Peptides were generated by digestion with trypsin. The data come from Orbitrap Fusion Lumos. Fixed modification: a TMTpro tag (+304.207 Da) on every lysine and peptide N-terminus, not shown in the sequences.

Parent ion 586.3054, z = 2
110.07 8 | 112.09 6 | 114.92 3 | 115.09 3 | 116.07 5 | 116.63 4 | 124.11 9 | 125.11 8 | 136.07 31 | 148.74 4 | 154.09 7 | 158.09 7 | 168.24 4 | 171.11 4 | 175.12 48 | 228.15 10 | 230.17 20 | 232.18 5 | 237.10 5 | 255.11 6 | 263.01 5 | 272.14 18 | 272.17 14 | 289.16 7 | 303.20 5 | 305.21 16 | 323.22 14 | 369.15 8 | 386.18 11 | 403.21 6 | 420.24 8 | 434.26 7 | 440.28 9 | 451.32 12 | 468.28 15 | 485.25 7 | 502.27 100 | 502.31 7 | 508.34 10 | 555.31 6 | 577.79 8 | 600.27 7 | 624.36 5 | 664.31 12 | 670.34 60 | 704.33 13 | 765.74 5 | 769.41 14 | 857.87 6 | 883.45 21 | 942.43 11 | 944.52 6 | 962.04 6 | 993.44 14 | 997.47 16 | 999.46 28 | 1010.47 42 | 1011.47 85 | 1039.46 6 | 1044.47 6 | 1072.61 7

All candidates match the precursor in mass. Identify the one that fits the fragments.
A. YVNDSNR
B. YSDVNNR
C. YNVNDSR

B
Count the b and y ions that match: 5 for A, 10 for B and 3 for C.

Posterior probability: 0.99
Explained peaks:
112.09 → immonium R-NH3
158.09 → y1-NH3
175.12 → y1
272.14 → y2-NH3
289.16 → y2
305.21 → tag ion
386.18 → y3-NH3
403.21 → y3
440.28 → a1
468.28 → b1
485.25 → y4-NH3
502.27 → y4
555.31 → b2
577.79 → precursor-NH3²⁺
600.27 → y5-NH3
670.34 → b3
704.33 → y6
769.41 → b4
883.45 → b5